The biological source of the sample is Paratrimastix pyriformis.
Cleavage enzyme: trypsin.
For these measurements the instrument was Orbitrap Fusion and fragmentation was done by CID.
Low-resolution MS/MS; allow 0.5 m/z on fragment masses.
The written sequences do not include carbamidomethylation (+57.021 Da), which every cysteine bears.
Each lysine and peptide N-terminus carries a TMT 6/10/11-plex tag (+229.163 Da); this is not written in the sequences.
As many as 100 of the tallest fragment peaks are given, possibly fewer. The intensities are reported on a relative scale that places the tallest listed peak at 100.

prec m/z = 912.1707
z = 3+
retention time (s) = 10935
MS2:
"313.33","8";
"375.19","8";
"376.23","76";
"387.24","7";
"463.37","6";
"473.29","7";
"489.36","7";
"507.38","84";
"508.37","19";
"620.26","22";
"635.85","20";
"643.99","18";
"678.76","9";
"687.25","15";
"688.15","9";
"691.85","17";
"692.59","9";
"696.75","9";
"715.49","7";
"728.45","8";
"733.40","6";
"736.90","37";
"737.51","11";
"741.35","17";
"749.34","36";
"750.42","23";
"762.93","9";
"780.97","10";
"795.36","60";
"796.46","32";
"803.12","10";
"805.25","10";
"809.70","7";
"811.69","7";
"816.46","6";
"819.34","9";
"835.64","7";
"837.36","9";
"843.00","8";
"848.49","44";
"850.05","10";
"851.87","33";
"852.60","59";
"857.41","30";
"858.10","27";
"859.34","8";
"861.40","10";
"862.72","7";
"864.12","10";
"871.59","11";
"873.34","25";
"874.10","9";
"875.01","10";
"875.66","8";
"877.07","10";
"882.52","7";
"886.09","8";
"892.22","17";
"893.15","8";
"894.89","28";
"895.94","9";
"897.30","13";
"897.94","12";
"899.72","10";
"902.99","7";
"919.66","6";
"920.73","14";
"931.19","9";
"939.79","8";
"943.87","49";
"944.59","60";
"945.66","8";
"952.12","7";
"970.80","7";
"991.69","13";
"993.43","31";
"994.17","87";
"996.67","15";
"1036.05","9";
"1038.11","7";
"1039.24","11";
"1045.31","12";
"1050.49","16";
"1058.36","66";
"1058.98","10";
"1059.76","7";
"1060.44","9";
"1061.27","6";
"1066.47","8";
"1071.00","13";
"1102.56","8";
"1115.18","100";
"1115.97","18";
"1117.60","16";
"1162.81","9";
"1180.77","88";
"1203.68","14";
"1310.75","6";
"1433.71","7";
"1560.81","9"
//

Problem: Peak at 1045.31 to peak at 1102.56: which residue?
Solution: The spacing of 57.25 matches glycine (G), whose residue mass is 57.02.

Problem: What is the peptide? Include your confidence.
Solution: SQDAEIGDGTTSVVLIAVELMK
Est. probability: 99%
Next best: n/a

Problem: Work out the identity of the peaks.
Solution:
y4++	375.19
y1	376.23
y2	507.38
y2 M+1	508.37
y3	620.26
b11-H2O++	643.99
b12-H2O++	687.25
b12++	696.75
b13-H2O++	736.90
y4	749.34
b14++	795.36
b15-H2O++	843.00
y5	848.49
b15++	851.87
b6	873.34
y15++	902.99
y6	919.66
b17++	943.87
b18++	993.43
b8	1045.31
b19++	1058.36
b9	1102.56

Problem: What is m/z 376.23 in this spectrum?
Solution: The peak at m/z 376.23 comes from y1, that is, the last residue (K), charge 1+.

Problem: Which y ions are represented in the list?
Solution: y1, y2, y3, y4, y5, y6 and y15.